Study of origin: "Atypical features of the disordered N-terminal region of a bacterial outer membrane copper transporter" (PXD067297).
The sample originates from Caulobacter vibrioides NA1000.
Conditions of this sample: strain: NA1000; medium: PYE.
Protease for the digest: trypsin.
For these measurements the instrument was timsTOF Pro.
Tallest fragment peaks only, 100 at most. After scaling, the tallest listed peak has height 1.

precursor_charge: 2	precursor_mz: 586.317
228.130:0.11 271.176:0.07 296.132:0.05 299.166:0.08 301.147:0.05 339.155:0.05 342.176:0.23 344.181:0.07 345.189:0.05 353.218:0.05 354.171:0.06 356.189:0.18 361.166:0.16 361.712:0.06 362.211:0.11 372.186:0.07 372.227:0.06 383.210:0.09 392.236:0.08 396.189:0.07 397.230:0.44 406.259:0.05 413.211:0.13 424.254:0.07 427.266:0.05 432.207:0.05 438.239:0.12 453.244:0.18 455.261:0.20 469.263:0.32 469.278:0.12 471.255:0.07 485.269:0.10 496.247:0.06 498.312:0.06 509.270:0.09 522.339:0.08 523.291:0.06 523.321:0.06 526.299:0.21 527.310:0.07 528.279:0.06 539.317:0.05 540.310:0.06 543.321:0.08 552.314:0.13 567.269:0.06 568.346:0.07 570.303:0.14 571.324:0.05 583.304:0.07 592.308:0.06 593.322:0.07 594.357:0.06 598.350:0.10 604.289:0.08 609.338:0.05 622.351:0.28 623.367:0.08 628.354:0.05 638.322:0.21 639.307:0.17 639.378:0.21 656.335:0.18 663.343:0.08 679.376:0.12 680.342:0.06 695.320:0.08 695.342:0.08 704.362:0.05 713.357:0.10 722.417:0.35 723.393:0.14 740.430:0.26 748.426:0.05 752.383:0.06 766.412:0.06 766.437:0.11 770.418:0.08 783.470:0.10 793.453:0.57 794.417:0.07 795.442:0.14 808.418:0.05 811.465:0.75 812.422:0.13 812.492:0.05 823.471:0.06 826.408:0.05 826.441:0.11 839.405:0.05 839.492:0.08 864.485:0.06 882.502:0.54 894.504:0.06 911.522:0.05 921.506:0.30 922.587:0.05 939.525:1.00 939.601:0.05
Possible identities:
1. IIGNAVATAAGVD 99%
PTMs: none | Formula: C50H86N14O18 | Calculated mass: 1170.6245 Da | Explained intensity: 44% | Bond coverage: 7 of 12 | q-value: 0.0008 | Source protein: S-layer protein (rsaA, P35828) | Residues: 143-155 | Neutral mass: 1170.619 Da | Stretches of unproven order: I1-A5, V12-D13
Assigned peaks:
342.18,int. GNAV
356.19,int. IGNA
361.17,y4
432.21,y5
469.28,b5
568.35,b6
604.29,y7
622.35,b7-NH3
639.38,b7
722.42,b8-H2O
723.39,b8-NH3
740.43,b8
783.47,a9
793.45,b9-H2O
811.47,b9
864.49,b10-H2O
882.50,b10
911.52,a11
921.51,b11-H2O
939.53,b11